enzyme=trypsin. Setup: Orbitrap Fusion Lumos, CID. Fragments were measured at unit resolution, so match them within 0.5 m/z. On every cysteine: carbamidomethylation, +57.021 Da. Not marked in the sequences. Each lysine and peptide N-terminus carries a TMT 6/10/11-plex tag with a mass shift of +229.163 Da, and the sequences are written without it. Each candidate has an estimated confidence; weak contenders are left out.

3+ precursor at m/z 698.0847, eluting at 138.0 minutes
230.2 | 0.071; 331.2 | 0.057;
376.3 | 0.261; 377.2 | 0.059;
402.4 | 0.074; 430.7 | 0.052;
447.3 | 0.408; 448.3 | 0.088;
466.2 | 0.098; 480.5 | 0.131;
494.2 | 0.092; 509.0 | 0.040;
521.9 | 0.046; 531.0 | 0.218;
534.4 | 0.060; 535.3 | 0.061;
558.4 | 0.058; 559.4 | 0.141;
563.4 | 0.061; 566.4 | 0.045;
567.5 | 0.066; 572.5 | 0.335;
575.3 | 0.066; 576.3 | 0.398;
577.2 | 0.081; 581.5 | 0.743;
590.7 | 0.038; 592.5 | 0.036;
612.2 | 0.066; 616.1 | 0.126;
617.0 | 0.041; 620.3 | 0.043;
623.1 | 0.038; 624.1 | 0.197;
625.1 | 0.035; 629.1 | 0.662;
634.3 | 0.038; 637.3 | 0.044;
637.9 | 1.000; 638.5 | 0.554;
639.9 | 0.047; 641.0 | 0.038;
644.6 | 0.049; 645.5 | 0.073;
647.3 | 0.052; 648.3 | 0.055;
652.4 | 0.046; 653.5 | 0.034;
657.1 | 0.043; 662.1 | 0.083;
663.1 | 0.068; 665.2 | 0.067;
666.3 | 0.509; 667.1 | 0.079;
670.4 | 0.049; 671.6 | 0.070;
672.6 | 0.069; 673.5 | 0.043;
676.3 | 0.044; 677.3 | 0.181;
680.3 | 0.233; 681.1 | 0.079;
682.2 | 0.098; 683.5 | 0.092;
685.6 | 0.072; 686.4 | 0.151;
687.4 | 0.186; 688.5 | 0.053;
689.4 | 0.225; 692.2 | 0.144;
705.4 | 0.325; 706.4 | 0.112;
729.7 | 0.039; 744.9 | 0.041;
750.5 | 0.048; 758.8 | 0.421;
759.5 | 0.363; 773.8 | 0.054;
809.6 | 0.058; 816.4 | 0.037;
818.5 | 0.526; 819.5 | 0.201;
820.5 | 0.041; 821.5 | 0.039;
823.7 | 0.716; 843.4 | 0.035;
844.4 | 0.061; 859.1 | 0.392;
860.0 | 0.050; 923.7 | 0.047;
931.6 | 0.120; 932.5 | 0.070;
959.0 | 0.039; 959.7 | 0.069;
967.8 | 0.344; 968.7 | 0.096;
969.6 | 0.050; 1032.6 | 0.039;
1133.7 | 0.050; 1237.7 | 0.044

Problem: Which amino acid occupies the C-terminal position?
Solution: Lysine, i.e. K.

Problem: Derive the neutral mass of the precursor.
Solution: Take the m/z, subtract 1.00728, multiply what remains by 3, and you get 2091.232 Da.

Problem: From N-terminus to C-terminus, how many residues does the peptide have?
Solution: Residue count: 13.

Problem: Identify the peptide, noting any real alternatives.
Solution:
- KSEGVTTILEEAK | almost certain

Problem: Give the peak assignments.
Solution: 637.9 [b8++], 581.5 [b7++], 823.7 [b11++], 629.1 [b8-H2O++], 818.5 [y5], 758.8 [b10++], 447.3 [y2], 576.3 [y3], 859.1 [b12++], 572.5 [b7-H2O++], 705.4 [y4], 376.3 [y1], 531.0 [b6++], 819.5 [y5 M+1], 687.4 [y4-H2O], 692.2 [precursor-H2O+++], 559.4 [a1], 480.5 [b5++], 931.6 [y6], 706.4 [y4 M+1], 466.2 [y6++], 448.3 [y2 M+1], 577.2 [y3 M+1], 645.5 [y10++], 932.5 [y6 M+1], 959.7 [b5], 567.5 [y8++], 377.2 [y1 M+1], 688.5 [y4-H2O M+1], 1133.7 [y8], 1032.6 [y7]

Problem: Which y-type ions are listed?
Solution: y1, y2, y3, y4, y5, y6, y7, y8 and y10.

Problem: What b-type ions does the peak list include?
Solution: b5, b6, b7, b8, b10, b11 and b12.

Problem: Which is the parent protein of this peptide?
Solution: Protein diaphanous homolog 1 (Diaph1, F1M775), residues 1246 to 1258.

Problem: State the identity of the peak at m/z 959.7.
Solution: m/z 959.7 is due to b5, that is, the first 5 residues (KSEGV), charge 1+.